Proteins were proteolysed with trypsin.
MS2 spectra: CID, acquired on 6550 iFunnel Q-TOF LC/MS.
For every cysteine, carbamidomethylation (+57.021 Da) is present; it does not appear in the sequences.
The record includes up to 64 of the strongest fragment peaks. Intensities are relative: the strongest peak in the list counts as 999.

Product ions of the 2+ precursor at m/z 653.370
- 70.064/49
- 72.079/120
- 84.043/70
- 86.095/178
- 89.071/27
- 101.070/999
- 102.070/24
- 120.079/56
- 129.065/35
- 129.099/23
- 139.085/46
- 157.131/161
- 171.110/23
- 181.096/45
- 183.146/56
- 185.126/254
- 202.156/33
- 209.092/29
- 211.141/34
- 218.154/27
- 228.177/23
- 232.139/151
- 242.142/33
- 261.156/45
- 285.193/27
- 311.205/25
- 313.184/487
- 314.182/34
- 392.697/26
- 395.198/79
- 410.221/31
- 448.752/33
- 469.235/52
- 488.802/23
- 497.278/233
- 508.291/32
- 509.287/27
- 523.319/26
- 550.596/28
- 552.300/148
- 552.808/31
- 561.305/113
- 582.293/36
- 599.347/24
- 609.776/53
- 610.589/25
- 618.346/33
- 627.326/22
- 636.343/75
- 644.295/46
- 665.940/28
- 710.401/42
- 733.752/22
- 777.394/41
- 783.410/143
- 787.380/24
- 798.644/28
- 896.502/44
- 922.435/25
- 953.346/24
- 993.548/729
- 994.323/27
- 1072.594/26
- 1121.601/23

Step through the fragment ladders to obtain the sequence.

Since the precursor at m/z 653.370 has charge 2+, its neutral mass is 1304.725 Da.

From the C-terminus, the y series, with water plus one proton (19.018) as its origin:
y2 232.139: +213.121 = perhaps G + R, or N + V (order unknown)
y3 395.198: +163.059 = Y
y4 508.291: +113.093 = L/I
y5 636.343: +128.052 = Q
y6 783.410: +147.067 = F
y7 896.502: +113.092 = L/I
y8 993.548: +97.046 = P
y9 1121.601: +128.053 = Q
Interval from the last y ion to the full peptide (MH+): 184.13 = perhaps A + L/I (order unknown)

We read the b series from the N-terminus, starting from a proton (1.007):
b2 185.126: +184.119 = perhaps A + L/I (order unknown)
b3 313.184: +128.058 = Q
b5 523.319: +210.135 = perhaps L/I + P (order unknown)

What the steps support is <gap 184.119>QPLFQLY<gap 213.121>; they leave the rest open. Each L may be isoleucine.

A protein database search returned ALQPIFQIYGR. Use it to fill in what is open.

AL weighs 184.121, for the gap of 184.119.
GR weighs 213.123, for the gap of 213.121.
Peptide mass: 1304.724 Da (calculated).

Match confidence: 0.99
Fragment ions: 70.064: imm P, 84.043: imm Q-NH3, 86.095: imm L/I, 101.070: imm Q, 120.079: imm F, 157.131: a2+, 185.126: b2+, 211.141: internal PI, 232.139: y2+, 261.156: internal IF, 285.193: a3+, 313.184: b3+, 395.198: y3+, 448.752: y7++, 497.278: y8++, 508.291: y4+, 523.319: b5+, 561.305: y9++, 599.347: internal PIFQI, 636.343: y5+, 783.410: y6+, 896.502: y7+, 993.548: y8+, 1121.601: y9+